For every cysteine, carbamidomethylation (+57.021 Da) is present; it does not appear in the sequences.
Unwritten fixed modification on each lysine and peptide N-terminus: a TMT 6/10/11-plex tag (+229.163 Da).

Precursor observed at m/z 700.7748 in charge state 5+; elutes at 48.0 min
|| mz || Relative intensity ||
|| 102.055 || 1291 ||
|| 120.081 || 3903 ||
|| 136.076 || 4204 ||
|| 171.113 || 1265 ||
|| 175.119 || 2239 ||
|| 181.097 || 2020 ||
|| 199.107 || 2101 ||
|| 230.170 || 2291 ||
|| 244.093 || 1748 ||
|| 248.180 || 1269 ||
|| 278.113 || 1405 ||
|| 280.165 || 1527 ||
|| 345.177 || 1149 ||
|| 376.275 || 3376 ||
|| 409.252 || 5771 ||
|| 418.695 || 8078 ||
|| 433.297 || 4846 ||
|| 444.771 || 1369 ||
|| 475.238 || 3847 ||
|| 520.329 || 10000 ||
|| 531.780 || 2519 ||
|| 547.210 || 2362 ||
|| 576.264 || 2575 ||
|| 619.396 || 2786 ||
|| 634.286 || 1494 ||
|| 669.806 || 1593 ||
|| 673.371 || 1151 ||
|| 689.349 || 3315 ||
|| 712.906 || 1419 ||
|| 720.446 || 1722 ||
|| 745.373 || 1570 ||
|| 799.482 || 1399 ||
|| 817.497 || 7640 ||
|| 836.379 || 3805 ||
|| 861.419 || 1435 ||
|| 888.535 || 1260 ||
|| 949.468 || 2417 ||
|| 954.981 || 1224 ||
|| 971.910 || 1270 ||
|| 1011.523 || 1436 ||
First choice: ADCIM[Oxidation]ILVPDQHQAAIYNEAIAPTVSGK, probable
Chemical formula: C148[13C]8H253N37[15N]2O47S2
Calculated monoisotopic mass: 3498.8257 Da
Error: +3.4 ppm
Matched intensity: 67%
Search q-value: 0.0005
From protein: Ketol-acid reductoisomerase (NADP(+)) (ilvC, A0A6P1ZGI2)
Organism: Oceanidesulfovibrio marinus
Precursor neutral mass: 3498.838 Da
Stretches of unproven order: A1-C3, L7-A15, Y17-I21
Explained peaks: 102.055 = Imm-E; 136.076 = Imm-Y; 171.113 = internal PT-CO; 181.097 = internal PT-H2O; 199.107 = internal PT; 230.170 = whole tag; 244.093 = internal DQ; 278.113 = internal YN; 345.177 = internal TVSG; 376.275 = y1; 409.252 = y6++; 433.297 = y2; 444.771 = y7++; 520.329 = y3; 576.264 = b3; 619.396 = y4; 689.349 = b4; 720.446 = y5; 799.482 = y6-H2O; 817.497 = y6; 836.379 = b5; 888.535 = y7; 949.468 = b6; 954.981 = b15++; 1011.523 = b16++

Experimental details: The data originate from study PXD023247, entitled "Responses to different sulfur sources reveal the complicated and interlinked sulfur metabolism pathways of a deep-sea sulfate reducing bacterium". The origin of the sample is Oceanidesulfovibrio marinus. Enzymatic digestion was performed using trypsin. Tandem mass spectra were obtained on Q Exactive Plus by means of HCD fragmentation.